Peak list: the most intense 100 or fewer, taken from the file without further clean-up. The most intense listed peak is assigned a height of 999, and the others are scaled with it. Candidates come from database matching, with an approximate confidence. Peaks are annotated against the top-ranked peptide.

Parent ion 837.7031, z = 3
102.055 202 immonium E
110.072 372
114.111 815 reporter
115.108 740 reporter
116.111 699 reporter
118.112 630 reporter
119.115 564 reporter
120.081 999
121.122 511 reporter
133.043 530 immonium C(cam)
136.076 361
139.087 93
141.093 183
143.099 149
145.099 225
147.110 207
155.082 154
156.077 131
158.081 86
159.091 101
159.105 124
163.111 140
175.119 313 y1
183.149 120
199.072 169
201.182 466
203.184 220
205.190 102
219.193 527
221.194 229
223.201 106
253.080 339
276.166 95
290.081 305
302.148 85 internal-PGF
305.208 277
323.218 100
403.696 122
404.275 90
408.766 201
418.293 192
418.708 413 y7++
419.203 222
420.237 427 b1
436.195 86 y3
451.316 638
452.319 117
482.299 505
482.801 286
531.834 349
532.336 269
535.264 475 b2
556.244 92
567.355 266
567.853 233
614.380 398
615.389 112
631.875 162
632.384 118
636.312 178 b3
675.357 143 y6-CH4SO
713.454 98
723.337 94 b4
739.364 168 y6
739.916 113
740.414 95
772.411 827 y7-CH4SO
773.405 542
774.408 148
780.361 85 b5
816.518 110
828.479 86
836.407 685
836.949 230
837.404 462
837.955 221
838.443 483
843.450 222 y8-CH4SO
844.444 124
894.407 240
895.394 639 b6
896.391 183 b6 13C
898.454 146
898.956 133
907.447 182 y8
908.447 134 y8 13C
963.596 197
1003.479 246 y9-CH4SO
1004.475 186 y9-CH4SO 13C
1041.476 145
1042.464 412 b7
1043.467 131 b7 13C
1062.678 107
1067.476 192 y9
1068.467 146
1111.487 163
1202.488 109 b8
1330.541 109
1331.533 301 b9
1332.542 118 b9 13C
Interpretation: [iTRAQ8plex]-DN[Deamidated]TSGDFC[Carbamidomethyl]ELC[Carbamidomethyl]APGFVM[Oxidation]NR
Confidence: favoured
Alternative assignments: [iTRAQ8plex]-DN[Deamidated]TSGDFC[Carbamidomethyl]ELC[Carbamidomethyl]AP[Oxidation]GFVMNR (outside chance)
The site of the modification is ambiguous.
Protein's organism: Penaeus vannamei

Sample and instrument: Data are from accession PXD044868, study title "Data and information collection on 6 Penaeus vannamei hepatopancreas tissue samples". Organism: Penaeus vannamei. Sample details: material: hepatopancreas; treatment: white spot syndrome virus infection; time: 12 h post infection. Protein digestion was performed with trypsin. Which instrument? Q Exactive HF.